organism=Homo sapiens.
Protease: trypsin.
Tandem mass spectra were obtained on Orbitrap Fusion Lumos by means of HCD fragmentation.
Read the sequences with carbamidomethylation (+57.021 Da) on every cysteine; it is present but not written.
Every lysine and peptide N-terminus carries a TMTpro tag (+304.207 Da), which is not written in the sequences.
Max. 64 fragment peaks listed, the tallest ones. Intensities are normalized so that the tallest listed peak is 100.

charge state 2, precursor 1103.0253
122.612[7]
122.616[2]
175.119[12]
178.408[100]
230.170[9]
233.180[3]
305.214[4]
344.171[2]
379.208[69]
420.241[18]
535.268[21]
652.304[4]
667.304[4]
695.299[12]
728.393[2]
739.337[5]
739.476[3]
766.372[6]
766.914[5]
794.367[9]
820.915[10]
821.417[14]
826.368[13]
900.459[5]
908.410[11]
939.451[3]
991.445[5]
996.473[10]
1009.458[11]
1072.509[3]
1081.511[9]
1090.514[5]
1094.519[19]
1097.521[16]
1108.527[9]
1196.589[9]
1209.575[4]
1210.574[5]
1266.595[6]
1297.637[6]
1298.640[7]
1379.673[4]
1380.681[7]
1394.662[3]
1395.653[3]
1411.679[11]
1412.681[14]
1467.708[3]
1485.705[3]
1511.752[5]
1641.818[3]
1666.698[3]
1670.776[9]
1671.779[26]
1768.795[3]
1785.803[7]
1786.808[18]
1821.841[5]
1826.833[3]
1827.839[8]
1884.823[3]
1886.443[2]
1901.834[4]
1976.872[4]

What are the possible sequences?
DDCVNTVTGISSGTDGFR
Reliability: 99%

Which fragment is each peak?
175.119: y1+, 305.214: intact tag, 379.208: y3+, 420.241: b1+, 535.268: b2+, 652.304: y6+, 667.304: a3+, 695.299: b3+, 739.337: y7+, 766.372: a4+, 794.367: b4+, 826.368: y8+, 908.410: b5+, 939.451: y9+, 991.445: b6-H2O+, 996.473: y10+, 1009.458: b6+, 1090.514: b7-H2O+, 1094.519: p-NH3++, 1097.521: y11+, 1108.527: b7+, 1196.589: y12+, 1209.575: b8+, 1210.574: b8+ isotope, 1266.595: b9+, 1297.637: y13+, 1298.640: y13+ isotope, 1379.673: b10+, 1394.662: y14-NH3+, 1411.679: y14+, 1412.681: y14+ isotope, 1670.776: y16+, 1785.803: y17+, 1826.833: b15+

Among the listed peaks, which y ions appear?
y1, y3, y6, y7, y8, y9, y10, y11, y12, y13, y14, y16 and y17.